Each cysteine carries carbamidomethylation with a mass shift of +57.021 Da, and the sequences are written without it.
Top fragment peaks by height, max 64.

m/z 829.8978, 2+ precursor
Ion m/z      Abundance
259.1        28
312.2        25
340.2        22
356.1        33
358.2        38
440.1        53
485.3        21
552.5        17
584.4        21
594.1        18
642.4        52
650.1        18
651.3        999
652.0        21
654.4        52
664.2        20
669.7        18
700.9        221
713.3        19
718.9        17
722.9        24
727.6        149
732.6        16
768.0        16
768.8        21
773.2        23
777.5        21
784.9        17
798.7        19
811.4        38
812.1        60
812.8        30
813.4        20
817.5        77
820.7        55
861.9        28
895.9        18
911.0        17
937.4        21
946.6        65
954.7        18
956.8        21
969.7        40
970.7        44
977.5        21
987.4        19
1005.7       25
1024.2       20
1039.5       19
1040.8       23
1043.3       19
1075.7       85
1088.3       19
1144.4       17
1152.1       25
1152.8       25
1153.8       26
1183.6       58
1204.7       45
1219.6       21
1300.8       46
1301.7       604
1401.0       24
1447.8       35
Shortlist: {"EEVPEEEYTIDIGK(+8.01)": "99%"}
Precursor mass error: -0.2 ppm
Share of listed intensity explained: 63%
Observed mass: 1657.781 Da
Order taken from the database: T9-I10, D11-I12, G13-K14
Fragment ions: 651.3 (y11 2+); 1301.7 (y11); 700.9 (y12 2+); 1075.7 (y9); 817.5 (y7); 946.6 (y8); 654.4 (y6); 1204.7 (y10); 358.2 (b3); 1447.8 (b12); 259.1 (b2); 1401.0 (y12); 340.2 (b3-H2O); 977.5 (a8); 1219.6 (b10); 584.4 (b5)

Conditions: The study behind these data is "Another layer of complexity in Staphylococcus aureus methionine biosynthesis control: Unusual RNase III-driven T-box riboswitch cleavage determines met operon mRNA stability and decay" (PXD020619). The analysed material came from Staphylococcus aureus subsp. aureus str. Newman. Digested with trypsin. The experiment used CID for fragmentation. Expect fragment mass errors of up to 0.5 m/z.